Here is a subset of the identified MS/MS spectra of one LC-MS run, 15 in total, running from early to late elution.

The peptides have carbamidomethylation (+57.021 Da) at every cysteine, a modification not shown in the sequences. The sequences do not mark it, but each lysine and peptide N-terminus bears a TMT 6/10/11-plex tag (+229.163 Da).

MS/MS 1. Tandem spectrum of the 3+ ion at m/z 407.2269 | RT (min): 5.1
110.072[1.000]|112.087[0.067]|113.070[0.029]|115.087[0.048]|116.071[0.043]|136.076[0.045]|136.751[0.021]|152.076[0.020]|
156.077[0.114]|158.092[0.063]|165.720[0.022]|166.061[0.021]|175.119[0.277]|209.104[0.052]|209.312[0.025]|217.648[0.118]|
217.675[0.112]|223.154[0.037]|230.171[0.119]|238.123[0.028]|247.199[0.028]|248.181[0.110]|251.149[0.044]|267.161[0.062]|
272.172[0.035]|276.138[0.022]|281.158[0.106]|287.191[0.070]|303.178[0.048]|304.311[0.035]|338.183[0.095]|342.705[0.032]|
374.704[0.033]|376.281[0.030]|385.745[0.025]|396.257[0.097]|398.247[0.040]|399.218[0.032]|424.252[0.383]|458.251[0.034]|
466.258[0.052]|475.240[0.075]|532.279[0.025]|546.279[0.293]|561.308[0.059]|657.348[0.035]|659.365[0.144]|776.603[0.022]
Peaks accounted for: 175.119 (y1), 338.183 (y2), 475.240 (y3), 238.123 (y3 2+), 546.279 (y4), 659.365 (y5), 287.191 (b1), 424.252 (b2), 561.308 (b3), 281.158 (b3 2+), 158.092 (y1-NH3), 396.257 (a2), 209.104 (internal AH), 223.154 (internal HL-CO), 251.149 (internal HL), 110.072 (immonium H), 112.087 (immonium R-NH3), 136.076 (immonium Y), 230.171 (tag ion)
Plausible peptides:
- GHHLAHYR (almost certain)
Mods: only the fixed ones

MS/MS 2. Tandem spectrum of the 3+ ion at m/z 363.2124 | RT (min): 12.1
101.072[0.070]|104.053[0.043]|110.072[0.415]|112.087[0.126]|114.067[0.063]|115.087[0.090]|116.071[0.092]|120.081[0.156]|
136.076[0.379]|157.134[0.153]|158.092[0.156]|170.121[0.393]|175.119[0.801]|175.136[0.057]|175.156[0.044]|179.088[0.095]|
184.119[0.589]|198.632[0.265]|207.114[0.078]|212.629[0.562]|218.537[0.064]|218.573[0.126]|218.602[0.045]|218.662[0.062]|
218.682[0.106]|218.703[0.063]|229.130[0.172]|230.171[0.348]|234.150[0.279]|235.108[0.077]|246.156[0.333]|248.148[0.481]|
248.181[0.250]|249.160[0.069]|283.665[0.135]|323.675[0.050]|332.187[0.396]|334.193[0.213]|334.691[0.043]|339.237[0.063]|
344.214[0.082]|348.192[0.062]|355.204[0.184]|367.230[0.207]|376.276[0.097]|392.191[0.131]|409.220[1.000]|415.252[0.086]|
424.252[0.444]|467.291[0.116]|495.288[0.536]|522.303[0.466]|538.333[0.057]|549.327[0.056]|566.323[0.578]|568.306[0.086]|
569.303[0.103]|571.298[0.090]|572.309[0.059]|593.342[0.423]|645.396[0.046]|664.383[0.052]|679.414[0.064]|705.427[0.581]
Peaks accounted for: 175.119 (y1), 246.156 (y2), 409.220 (y3), 522.303 (y4), 593.342 (y5), 664.383 (y6), 367.230 (b1), 184.119 (b1 2+), 424.252 (b2), 212.629 (b2 2+), 495.288 (b3), 248.148 (b3 2+), 566.323 (b4), 283.665 (b4 2+), 679.414 (b5), 158.092 (y1-NH3), 229.130 (y2-NH3), 392.191 (y3-NH3), 339.237 (a1), 467.291 (a3), 538.333 (a4), 207.114 (internal YA-CO), 235.108 (internal YA), 348.192 (internal ALY), 110.072 (immonium H), 112.087 (immonium R-NH3), 136.076 (immonium Y), 230.171 (tag ion)
Plausible peptides:
- HGAALYAR (almost certain)
Mods: only the fixed ones

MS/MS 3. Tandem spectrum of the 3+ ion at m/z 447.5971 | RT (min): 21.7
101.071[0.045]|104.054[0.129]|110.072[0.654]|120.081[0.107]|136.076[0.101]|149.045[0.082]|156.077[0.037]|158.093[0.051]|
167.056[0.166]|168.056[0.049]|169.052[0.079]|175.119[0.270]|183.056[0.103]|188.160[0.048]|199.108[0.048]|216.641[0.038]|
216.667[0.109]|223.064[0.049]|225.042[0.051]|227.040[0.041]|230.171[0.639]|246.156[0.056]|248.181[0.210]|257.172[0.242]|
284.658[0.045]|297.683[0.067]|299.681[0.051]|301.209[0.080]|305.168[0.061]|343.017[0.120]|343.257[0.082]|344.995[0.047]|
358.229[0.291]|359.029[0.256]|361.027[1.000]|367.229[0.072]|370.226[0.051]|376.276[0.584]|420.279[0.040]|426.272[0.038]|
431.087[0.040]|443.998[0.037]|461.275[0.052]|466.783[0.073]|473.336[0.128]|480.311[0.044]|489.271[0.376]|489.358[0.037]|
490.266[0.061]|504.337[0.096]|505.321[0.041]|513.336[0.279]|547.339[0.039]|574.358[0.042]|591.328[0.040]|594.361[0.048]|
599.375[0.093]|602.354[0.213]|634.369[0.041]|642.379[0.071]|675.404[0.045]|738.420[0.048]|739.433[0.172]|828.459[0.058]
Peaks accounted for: 376.276 (y1), 513.336 (y2), 257.172 (y2 2+), 642.379 (y3), 739.433 (y4), 358.229 (b1), 489.271 (b2), 602.354 (b3), 461.275 (a2), 574.358 (a3), 101.071 (immonium Q), 104.054 (immonium M), 110.072 (immonium H), 230.171 (tag ion)
Plausible peptides:
- QMIPEHK (almost certain)
Mods: only the fixed ones

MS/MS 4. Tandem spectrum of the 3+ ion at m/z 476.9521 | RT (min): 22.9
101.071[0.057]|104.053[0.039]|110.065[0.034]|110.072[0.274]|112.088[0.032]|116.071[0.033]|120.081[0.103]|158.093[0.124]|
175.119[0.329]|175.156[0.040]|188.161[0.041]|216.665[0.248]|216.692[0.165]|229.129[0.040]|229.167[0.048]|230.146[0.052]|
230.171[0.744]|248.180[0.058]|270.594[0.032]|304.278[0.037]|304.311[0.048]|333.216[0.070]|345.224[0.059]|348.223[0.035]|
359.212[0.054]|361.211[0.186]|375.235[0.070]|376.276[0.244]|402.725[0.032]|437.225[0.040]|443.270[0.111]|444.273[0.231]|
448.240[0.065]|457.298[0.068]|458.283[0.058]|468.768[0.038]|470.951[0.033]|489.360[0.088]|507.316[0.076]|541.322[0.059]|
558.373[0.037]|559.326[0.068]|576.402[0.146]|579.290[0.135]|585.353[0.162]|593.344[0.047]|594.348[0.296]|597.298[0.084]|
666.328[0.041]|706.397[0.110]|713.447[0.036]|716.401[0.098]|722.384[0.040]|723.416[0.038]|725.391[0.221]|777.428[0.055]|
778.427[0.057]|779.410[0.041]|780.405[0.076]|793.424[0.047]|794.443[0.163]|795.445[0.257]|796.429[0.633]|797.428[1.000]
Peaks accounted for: 376.276 (y1), 489.360 (y2), 576.402 (y3), 713.447 (y4), 457.298 (b2), 585.353 (b3), 716.401 (b4), 558.373 (y3-H2O), 348.223 (y4-H2O 2+), 470.951 (precursor-H2O 3+), 101.071 (immonium Q), 104.053 (immonium M), 110.072 (immonium H), 230.171 (tag ion)
Plausible peptides:
- VQQMHSLK (almost certain)
Mods: only the fixed ones

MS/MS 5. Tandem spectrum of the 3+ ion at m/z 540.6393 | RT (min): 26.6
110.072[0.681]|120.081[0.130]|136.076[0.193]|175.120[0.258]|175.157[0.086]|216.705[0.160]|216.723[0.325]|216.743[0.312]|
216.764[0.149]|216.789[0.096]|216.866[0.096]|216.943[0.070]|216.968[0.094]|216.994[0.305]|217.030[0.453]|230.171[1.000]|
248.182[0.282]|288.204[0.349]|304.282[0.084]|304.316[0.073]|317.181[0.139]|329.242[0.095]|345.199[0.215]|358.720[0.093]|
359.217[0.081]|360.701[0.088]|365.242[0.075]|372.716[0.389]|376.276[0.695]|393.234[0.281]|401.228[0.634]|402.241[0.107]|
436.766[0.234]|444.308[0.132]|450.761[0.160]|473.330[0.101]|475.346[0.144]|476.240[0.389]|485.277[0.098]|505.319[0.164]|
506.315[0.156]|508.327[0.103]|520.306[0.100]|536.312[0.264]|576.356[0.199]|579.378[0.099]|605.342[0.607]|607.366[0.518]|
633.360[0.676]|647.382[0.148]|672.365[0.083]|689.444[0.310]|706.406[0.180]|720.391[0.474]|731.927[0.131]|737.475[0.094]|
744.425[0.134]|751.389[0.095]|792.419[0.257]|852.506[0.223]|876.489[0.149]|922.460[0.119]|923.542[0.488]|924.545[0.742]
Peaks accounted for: 376.276 (y1), 536.312 (y2), 633.360 (y3), 317.181 (y3 2+), 720.391 (y4), 360.701 (y4 2+), 876.489 (y6), 607.366 (b3), 744.425 (b4), 372.716 (b4 2+), 401.228 (b5 2+), 450.761 (b6 2+), 485.277 (b7-H2O 2+), 110.072 (immonium H), 136.076 (immonium Y), 230.171 (tag ion)
Plausible peptides:
- LTYHGVSPCK (almost certain)
Mods: only the fixed ones

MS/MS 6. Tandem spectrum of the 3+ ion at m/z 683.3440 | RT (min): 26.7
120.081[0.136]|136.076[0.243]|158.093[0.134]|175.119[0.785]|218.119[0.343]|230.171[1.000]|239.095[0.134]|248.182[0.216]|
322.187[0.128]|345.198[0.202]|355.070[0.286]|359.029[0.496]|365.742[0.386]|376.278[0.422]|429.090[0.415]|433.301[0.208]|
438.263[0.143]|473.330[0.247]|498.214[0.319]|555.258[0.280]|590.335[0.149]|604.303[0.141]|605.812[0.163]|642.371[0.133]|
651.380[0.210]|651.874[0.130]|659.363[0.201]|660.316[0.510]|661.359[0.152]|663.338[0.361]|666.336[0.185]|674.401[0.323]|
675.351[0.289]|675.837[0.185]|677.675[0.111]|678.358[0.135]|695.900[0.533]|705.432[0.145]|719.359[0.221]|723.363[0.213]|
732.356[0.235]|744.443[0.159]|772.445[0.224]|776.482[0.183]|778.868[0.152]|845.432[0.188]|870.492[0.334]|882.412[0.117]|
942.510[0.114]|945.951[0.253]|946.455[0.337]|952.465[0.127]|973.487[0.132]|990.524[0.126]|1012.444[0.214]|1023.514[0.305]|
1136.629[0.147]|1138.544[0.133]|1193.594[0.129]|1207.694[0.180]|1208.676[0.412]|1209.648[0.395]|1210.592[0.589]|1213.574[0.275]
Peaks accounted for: 175.119 (y1), 723.363 (y6), 438.263 (b4 2+), 663.338 (b8 2+), 778.868 (b10 2+), 158.093 (y1-NH3), 120.081 (immonium F), 136.076 (immonium Y), 230.171 (tag ion)
Plausible peptides:
- KGACYGDDACFVAR (highly likely)
Mods: only the fixed ones

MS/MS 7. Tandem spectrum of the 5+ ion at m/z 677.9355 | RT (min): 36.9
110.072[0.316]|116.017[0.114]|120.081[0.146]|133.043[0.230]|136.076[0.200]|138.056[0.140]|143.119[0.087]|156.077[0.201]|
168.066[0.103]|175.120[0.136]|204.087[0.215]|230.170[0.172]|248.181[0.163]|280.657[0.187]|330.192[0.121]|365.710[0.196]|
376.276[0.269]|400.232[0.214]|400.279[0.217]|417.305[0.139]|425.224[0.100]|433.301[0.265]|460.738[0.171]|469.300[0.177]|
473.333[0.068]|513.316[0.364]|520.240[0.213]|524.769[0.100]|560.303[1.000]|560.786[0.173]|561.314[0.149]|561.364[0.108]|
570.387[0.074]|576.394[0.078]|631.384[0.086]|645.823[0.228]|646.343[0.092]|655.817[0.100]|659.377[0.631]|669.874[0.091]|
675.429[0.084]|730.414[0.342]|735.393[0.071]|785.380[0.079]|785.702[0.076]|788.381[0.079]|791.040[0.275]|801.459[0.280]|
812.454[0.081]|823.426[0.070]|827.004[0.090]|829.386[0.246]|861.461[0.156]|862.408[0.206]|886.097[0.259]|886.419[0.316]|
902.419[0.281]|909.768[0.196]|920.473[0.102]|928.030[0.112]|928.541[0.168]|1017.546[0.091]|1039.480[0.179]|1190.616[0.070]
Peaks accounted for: 175.120 (y1), 400.232 (y3), 513.316 (y4), 788.381 (y6), 902.419 (y7), 1039.480 (y8), 520.240 (y8 2+), 655.817 (y11 2+), 791.040 (y19 3+), 829.386 (y20 3+), 862.408 (y21 3+), 886.097 (y22 3+), 909.768 (y23 3+), 400.279 (b2), 560.303 (b3), 659.377 (b4), 730.414 (b5), 801.459 (b6), 812.454 (b13 2+), 631.384 (a4), 110.072 (immonium H), 133.043 (immonium C(cam)), 136.076 (immonium Y), 230.170 (tag ion)
Plausible peptides:
- GICVAAVDQRPINYCETGLHNCDIPQR (almost certain)
Mods: only the fixed ones

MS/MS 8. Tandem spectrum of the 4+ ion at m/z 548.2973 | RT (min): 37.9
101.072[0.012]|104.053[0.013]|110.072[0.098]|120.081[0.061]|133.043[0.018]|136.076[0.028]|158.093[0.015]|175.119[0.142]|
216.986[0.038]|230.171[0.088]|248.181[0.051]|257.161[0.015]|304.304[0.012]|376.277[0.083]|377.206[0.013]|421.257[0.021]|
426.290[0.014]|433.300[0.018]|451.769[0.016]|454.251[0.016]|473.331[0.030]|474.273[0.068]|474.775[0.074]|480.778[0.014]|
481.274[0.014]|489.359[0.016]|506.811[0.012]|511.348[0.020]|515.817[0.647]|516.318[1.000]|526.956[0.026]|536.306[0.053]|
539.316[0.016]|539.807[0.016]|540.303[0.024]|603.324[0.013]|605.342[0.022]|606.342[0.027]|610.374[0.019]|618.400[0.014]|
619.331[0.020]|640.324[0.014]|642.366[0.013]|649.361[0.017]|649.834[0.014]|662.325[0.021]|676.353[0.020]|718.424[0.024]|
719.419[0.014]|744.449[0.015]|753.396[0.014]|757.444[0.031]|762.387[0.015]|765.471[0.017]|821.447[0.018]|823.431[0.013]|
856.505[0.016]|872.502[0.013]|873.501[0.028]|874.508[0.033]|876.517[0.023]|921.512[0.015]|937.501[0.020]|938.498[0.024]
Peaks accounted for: 376.277 (y1), 536.306 (y2), 619.331 (b3), 649.834 (b9 2+), 718.424 (y4-H2O), 874.508 (y6-H2O), 481.274 (y7-H2O 2+), 606.342 (y9-H2O 2+), 762.387 (b12-H2O 2+), 101.072 (immonium Q), 110.072 (immonium H), 133.043 (immonium C(cam)), 136.076 (immonium Y), 230.171 (tag ion)
Plausible peptides:
- EPYVQDIHSVGSLCK (highly likely)
Mods: only the fixed ones

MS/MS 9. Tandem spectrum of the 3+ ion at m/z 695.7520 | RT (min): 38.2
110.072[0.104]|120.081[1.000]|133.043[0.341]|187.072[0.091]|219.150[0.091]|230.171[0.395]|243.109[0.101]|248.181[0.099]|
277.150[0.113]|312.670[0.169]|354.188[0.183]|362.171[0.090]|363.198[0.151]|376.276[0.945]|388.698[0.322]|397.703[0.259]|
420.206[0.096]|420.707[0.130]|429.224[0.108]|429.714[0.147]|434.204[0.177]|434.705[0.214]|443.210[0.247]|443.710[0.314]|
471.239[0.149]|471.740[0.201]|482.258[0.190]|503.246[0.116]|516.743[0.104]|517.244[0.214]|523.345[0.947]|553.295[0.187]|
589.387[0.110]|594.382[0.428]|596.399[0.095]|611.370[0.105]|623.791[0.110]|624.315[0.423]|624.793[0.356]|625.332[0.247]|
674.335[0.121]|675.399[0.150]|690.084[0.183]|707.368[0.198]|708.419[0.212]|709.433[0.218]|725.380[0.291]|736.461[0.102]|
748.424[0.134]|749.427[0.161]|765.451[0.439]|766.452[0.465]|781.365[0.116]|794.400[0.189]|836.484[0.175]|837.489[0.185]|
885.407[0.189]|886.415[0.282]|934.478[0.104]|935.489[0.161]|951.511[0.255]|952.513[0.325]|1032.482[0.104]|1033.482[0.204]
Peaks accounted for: 376.276 (y1), 589.387 (y3), 736.461 (y4), 766.452 (y12 2+), 611.370 (b10 2+), 675.399 (b11 2+), 690.084 (precursor-NH3 3+), 120.081 (immonium F), 230.171 (tag ion)
Plausible peptides:
- ARPGVLQAAQQFNVK (highly likely)
Mods: only the fixed ones
Apparently also in the isolation window: HDAATCFVDAGNAFK, 3+, precursor 694.69. Ions: 482.258 (b2), 523.345 (y2), 553.295 (b3), 594.382 (y3), 725.380 (b5), 765.451 (y5), 836.484 (y6), 885.407 (b6), 951.511 (y7), 1032.482 (b7)

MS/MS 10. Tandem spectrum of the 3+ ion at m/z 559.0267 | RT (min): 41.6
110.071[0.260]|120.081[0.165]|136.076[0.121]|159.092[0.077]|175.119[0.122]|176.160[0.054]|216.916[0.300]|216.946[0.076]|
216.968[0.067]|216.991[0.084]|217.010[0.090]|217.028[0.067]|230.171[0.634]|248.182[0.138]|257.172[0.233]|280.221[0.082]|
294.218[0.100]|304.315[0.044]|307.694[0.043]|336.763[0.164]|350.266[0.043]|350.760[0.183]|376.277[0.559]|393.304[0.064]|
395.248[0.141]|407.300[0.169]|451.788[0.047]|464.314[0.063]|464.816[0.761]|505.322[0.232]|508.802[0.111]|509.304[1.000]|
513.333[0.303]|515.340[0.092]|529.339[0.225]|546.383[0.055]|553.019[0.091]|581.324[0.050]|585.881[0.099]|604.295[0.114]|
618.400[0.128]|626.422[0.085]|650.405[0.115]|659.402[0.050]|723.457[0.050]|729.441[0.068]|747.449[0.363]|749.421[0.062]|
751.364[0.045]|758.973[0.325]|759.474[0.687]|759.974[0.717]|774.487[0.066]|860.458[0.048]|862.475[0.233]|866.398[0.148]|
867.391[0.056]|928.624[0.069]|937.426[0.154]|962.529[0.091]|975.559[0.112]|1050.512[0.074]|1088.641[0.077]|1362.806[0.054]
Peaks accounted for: 376.277 (y1), 505.322 (y2), 618.400 (y3), 747.449 (y4), 862.475 (y5), 975.559 (y6), 1088.641 (y7), 294.218 (b1 2+), 350.760 (b2 2+), 407.300 (b3 2+), 928.624 (b4), 464.816 (b4 2+), 529.339 (b5 2+), 585.881 (b6 2+), 650.405 (b7 2+), 729.441 (y4-H2O), 553.019 (precursor-H2O 3+), 230.171 (tag ion)
Plausible peptides:
- KILDELEK (almost certain)
Mods: only the fixed ones

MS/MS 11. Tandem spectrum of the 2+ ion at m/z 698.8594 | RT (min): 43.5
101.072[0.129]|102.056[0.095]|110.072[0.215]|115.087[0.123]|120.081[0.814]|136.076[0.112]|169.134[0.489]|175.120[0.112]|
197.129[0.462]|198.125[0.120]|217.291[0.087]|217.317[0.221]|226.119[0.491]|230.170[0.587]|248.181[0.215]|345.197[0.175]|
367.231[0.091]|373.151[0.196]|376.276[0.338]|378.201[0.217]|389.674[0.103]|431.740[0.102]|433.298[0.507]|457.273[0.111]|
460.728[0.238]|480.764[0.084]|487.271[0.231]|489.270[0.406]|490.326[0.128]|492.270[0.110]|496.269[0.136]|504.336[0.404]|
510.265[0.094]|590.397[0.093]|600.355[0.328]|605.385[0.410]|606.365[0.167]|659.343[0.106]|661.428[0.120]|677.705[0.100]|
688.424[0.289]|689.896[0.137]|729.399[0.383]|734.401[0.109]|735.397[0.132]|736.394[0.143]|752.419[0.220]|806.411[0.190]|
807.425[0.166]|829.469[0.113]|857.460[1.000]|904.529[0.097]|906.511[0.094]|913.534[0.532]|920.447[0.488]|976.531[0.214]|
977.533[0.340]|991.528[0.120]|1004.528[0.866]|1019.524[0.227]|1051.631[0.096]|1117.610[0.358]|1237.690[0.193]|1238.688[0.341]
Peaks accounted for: 378.201 (y3), 367.231 (b1), 496.269 (b2), 659.343 (b3), 806.411 (b4), 920.447 (b5), 460.728 (b5 2+), 1019.524 (b6), 510.265 (b6 2+), 991.528 (a6), 102.056 (immonium E), 110.072 (immonium H), 120.081 (immonium F), 136.076 (immonium Y), 230.170 (tag ion)
Plausible peptides:
- HEYFNVPVY (almost certain)
Mods: only the fixed ones
Apparently also in the isolation window: EQIEQFIPQM(+15.99)TAGK, 3+, precursor 698.72. Ions: 376.276 (y1), 433.298 (y2), 487.271 (b2), 504.336 (y3), 600.355 (b3), 605.385 (y4), 729.399 (b4), 752.419 (y5), 857.460 (b5), 977.533 (y7), 1004.528 (b6), 1117.610 (b7), 1237.690 (y9)

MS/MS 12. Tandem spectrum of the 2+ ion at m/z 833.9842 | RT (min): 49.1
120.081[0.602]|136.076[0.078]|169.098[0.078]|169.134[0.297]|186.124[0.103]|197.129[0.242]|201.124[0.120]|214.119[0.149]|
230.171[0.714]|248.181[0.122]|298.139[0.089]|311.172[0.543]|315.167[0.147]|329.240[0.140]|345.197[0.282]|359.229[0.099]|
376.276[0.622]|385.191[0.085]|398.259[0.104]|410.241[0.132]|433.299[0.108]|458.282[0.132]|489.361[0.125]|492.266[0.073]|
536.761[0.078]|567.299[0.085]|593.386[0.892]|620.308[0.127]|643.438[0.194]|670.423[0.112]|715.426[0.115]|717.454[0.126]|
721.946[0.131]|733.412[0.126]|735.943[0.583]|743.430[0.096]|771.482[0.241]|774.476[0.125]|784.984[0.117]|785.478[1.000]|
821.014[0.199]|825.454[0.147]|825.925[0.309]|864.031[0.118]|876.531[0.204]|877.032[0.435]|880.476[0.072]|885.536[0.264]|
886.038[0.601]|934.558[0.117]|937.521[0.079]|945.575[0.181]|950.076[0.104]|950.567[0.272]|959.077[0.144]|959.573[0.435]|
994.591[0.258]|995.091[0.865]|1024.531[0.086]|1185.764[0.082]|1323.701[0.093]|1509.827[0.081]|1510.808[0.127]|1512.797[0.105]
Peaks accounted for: 376.276 (y1), 433.299 (y2), 643.438 (y4), 934.558 (y7), 345.197 (b1), 492.266 (b2), 733.412 (b4), 880.476 (b5), 1024.531 (b7), 120.081 (immonium F), 230.171 (tag ion)
Plausible peptides:
- DFQLFGSPLGK (almost certain)
Mods: only the fixed ones

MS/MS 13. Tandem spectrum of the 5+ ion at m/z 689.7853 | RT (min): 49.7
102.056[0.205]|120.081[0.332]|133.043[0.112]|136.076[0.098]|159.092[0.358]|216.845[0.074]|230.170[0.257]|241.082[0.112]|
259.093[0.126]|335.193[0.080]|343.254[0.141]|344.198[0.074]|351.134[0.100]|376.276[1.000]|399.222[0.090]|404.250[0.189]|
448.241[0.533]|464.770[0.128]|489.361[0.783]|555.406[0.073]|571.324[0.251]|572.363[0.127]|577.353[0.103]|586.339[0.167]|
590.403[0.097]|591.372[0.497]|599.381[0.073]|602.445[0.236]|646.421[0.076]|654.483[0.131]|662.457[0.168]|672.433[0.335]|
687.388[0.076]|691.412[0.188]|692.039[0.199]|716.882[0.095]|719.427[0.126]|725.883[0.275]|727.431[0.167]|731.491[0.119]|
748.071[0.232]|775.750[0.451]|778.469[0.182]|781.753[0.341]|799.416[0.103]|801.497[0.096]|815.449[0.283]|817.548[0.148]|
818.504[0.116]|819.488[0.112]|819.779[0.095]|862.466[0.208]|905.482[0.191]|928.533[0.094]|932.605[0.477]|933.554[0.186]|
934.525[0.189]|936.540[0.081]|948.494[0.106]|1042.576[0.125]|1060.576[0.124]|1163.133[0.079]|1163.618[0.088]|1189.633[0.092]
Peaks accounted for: 376.276 (y1), 489.361 (y2), 602.445 (y3), 731.491 (y4), 692.039 (b13 3+), 748.071 (b15 3+), 781.753 (b16 3+), 862.466 (b18 3+), 905.482 (b19 3+), 948.494 (b20 3+), 1163.133 (b16-H2O 2+), 1163.618 (b16-NH3 2+), 102.056 (immonium E), 120.081 (immonium F), 136.076 (immonium Y), 230.170 (tag ion)
Plausible peptides:
- FYQDLKDRDVTFSPATIEEELIK (highly likely)
Mods: only the fixed ones

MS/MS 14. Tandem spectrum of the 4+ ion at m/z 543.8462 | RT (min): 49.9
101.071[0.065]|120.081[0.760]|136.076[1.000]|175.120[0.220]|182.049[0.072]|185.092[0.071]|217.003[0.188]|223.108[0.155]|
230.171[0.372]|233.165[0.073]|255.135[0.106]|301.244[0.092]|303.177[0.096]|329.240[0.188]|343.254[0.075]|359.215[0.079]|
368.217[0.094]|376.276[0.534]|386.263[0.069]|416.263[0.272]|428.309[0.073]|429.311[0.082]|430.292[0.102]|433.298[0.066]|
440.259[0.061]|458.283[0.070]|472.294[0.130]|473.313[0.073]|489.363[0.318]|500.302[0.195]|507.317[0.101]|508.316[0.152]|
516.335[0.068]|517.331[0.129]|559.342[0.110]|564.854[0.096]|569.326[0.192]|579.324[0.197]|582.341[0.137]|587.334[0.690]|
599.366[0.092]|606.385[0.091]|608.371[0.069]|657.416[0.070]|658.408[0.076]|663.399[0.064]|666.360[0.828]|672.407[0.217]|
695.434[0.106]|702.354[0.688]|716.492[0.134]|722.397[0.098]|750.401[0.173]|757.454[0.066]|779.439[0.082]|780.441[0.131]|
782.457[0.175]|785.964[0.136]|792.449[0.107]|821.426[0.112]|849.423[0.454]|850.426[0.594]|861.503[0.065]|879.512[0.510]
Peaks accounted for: 376.276 (y1), 489.363 (y2), 716.492 (y5), 508.316 (b5 2+), 564.854 (b6 2+), 608.371 (b7 2+), 672.407 (b8 2+), 757.454 (b10 2+), 785.964 (b11 2+), 599.366 (b7-H2O 2+), 663.399 (b8-H2O 2+), 101.071 (immonium Q), 230.171 (tag ion)
Plausible peptides:
- ALKDEISQLGGLLK (highly likely)
Mods: only the fixed ones

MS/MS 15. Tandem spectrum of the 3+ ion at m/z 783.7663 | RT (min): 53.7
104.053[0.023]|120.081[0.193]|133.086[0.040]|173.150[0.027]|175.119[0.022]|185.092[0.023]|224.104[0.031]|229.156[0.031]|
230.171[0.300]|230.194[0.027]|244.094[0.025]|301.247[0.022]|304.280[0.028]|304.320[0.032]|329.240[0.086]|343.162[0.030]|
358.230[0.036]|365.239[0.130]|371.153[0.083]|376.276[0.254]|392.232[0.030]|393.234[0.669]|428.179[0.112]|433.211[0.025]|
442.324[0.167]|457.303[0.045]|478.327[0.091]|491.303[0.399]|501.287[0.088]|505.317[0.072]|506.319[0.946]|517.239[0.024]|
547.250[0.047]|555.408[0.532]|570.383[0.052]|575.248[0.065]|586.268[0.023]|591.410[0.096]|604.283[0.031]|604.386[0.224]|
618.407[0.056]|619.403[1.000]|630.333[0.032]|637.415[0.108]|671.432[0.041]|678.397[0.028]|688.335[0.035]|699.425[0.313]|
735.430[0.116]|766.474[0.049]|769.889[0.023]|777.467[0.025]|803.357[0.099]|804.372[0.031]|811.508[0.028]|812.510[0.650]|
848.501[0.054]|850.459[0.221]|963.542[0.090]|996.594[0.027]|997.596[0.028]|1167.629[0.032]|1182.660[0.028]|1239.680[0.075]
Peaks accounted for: 376.276 (y1), 491.303 (y2), 604.386 (y3), 735.430 (y4), 850.459 (y5), 963.542 (y6), 1167.629 (y8), 358.230 (b1), 457.303 (b2), 570.383 (b3), 699.425 (b4), 812.510 (b5), 996.594 (b7), 1182.660 (b9), 1239.680 (b10), 671.432 (a4), 244.094 (internal GEG), 428.179 (internal PSGEG), 433.211 (internal GFLD), 575.248 (internal PSGEGF), 104.053 (immonium M), 120.081 (immonium F), 230.171 (tag ion), 997.596 (b7 isotope)
Plausible peptides:
- QVLEIPSGEGFLDMIDK (almost certain)
Mods: only the fixed ones

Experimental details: The sample was prepared from Rattus norvegicus. Sample conditions: material: adenohypophysis; multiplexed conditions: negative control and GnRH (gonadorelin) treated. Cleavage enzyme: trypsin. Note that the data were acquired on Q Exactive HF with HCD fragmentation.